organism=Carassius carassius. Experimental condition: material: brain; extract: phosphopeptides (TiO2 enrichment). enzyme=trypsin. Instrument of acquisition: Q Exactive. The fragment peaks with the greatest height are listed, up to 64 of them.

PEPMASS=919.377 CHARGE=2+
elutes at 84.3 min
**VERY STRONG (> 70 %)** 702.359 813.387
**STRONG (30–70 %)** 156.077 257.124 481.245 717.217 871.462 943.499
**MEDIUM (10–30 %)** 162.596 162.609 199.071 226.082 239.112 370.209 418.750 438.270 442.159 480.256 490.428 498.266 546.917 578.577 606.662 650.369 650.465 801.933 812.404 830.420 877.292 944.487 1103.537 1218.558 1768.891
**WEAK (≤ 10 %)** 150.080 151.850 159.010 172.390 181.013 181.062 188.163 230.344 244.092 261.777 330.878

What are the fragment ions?
y6 at 702.359 | y7-NH3 at 813.387 | y8 at 943.499 | y1 at 156.077 | b6-H2O at 717.217 | y2 at 257.124 | y4-NH3 at 481.245 | y10 at 1218.558 | y4-H2O at 480.256 | y9 at 1103.537 | y7-H2O at 812.404 | y7 at 830.420 | y4 at 498.266 | b2-H2O at 199.071 | y3 at 370.209 | b4-H2O at 442.159 | internal EN-H2O at 226.082 | y2-H2O at 239.112 | internal EN at 244.092

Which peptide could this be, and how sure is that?
ESENC[+57.0215]DC[+57.0215]LQGFQLTH (confidence 99%)

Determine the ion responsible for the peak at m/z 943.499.
m/z 943.499 is y8: the last 8 residues (LQGFQLTH), charge 1+.

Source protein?
Tubulin beta chain (tubb2, A0A6P6JSG7, Carassius auratus), residues 123 to 137; number of other genes with the same peptide: 1.